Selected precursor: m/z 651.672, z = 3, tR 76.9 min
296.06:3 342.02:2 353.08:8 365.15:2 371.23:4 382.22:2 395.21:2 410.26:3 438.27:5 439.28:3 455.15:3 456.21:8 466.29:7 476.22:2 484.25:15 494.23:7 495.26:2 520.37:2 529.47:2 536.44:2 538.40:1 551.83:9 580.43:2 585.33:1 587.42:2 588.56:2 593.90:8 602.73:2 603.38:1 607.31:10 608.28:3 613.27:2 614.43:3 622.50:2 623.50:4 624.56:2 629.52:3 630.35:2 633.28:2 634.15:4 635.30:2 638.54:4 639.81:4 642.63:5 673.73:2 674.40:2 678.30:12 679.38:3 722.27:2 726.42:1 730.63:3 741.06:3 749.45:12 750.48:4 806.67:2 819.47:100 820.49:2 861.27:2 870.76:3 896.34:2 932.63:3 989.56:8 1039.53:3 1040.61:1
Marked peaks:
- y3, 365.15
- y5, 607.31
- y6, 678.30
- y7, 749.45
- y11++, 614.43
- b6, 613.27
- b10++, 529.47
- b4-NH3, 438.27
- b10-H2O, 1039.53
- b11-H2O++, 593.90
- a5, 484.25
- y5 13C, 608.28
- y6 13C, 679.38
- y7 13C, 750.48
- b10-H2O 13C, 1040.61
Candidates:
#1 VNQIGTLTETFAAIEM(+15.99)AK [confident, 99%]
PTMs: oxidation on M16; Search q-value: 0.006; Residues whose order the peaks leave open: V1-T6, T8-T10, I14-E15, M16-K18

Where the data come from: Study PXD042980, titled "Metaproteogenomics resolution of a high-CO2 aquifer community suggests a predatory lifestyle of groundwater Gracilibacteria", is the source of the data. Metaproteogenomics of a high-CO2 cold-water geyser groundwater community enriched in Gracilibacteria, sampled over a 12-day time series. Groundwater was sequentially filtered onto 0.2-µm and 0.1-µm filters; metaproteomes were measured for a time series of 0.2-µm filters, pooled size fractions and a bulk 0.1-µm filter to infer Gracilibacteria lifestyle from expressed proteins. Filter protein extraction (SDS, sonication, TCA precipitation), SDS-PAGE with ten gel slices per lane, in-gel trypsin digestion; C18 nanoLC (82 min gradient) on LTQ Orbitrap Elite, CID top 20 DDA. Experimental condition: organism: groundwater microbial community; material: filtered groundwater biomass; setting: high-CO2 cold-water geyser groundwater; extract: SDS protein extract, in-gel tryptic digest. Digested with trypsin. Spectra were acquired by CID fragmentation; the instrument was LTQ Orbitrap Elite. Fragment m/z values are accurate only to about 0.5.